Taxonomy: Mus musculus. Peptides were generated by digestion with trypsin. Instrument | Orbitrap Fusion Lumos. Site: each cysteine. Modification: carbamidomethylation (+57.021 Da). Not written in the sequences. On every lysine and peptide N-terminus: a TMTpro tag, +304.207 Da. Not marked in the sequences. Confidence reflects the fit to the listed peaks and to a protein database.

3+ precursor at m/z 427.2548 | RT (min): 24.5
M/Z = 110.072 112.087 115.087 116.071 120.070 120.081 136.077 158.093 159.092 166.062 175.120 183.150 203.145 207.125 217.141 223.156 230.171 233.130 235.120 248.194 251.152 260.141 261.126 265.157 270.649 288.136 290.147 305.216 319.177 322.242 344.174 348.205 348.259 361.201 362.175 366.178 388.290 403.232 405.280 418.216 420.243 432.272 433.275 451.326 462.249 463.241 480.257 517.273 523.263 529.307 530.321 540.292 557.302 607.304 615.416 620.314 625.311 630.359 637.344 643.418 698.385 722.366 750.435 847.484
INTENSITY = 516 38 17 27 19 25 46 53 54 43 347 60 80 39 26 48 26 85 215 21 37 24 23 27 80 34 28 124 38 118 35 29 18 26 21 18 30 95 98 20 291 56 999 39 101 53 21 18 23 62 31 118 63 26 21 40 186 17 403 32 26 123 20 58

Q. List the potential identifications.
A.
1) QPLPHIDR, 0.99

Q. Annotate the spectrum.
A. 110.07 (Imm-H), 112.09 (Imm-R-NH3), 158.09 (y1-NH3), 175.12 (y1), 207.13 (internal PH-CO), 223.16 (internal HI-CO), 235.12 (internal PH), 251.15 (internal HI), 270.65 (y4 2+), 290.15 (y2), 305.22 (whole tag), 319.18 (y5 2+), 348.21 (internal LPH), 366.18 (internal HID), 403.23 (y3), 405.28 (a1), 433.28 (b1), 523.26 (y4-NH3), 540.29 (y4), 615.42 (a3), 620.31 (y5-NH3), 637.34 (y5), 643.42 (b3), 750.44 (y6), 847.48 (y7)